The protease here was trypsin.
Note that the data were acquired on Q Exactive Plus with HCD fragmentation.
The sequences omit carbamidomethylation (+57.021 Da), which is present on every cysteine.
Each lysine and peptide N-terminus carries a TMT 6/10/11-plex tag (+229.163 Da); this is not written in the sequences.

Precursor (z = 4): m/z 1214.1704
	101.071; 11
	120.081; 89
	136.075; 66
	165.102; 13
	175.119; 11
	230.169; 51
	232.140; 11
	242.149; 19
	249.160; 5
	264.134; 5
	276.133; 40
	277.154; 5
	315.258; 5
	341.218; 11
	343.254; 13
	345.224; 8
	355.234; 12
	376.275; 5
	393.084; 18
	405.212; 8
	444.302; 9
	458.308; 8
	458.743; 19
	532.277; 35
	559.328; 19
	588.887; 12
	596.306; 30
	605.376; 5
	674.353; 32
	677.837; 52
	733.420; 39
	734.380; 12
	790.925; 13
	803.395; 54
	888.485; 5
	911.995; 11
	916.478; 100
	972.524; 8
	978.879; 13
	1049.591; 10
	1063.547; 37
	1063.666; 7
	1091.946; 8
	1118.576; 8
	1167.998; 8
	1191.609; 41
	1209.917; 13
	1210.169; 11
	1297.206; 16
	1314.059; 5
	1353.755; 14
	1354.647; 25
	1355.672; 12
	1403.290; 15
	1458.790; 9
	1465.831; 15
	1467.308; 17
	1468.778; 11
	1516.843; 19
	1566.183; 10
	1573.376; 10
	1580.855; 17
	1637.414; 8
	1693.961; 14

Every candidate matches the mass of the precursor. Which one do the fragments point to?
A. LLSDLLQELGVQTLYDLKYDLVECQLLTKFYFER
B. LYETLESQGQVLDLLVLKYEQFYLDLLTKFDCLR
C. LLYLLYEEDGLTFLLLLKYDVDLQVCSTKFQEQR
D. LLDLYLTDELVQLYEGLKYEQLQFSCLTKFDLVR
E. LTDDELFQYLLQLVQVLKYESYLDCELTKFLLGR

E, namely LTDDELFQYLLQLVQVLKYESYLDCELTKFLLGR.

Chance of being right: 99%
Matched peaks:
101.071: Imm-Q
120.081: Imm-F
136.075: Imm-Y
175.119: y1+
230.169: whole tag
232.140: y2+
242.149: internal LQ
249.160: internal YL-CO
276.133: internal FQ
277.154: internal YL
315.258: a1+
341.218: internal QLV
343.254: b1+
345.224: y3+
355.234: y7+++
405.212: internal QYL
444.302: b2+
458.308: y4+
559.328: b3+
588.887: y8++
605.376: y5+
674.353: b4+
733.420: y10++
790.925: y11++
803.395: b5+
888.485: a6+
916.478: b6+
972.524: y14++
1063.547: b7+
1063.666: y7+
1091.946: y23+++
1118.576: y16++
1191.609: b8+
1209.917: parent-NH3++++
1210.169: parent-NH3++++ M+1
1297.206: y17++
1353.755: y18++
1403.290: y19++
1458.790: y20-NH3++
1465.831: y10+
1467.308: y20++
1516.843: y21++
1573.376: y22++
1580.855: b11+
1637.414: b23++
1693.961: y12+